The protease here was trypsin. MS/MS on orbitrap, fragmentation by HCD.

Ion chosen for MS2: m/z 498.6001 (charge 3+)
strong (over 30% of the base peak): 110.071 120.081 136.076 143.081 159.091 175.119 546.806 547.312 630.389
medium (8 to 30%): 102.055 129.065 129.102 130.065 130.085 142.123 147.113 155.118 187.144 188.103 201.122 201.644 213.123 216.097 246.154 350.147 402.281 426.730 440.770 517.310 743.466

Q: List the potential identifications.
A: NTWPDHIIDVKR
Certainty: 99%
Other contenders: none

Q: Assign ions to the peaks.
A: {"175.12": "y1", "402.28": "y3", "201.64": "y3^2+", "517.31": "y4", "630.39": "y5", "743.47": "y6", "440.77": "y7^2+", "546.81": "y9^2+", "216.10": "b2", "188.10": "a2", "350.15": "int(PDH)", "110.07": "immonium H", "159.09": "immonium W", "547.31": "y9^2+ 13C"}

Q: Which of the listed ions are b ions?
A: b2.

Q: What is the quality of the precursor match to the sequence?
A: Compared with the calculated m/z (498.6002), the error amounts to -0.1 ppm.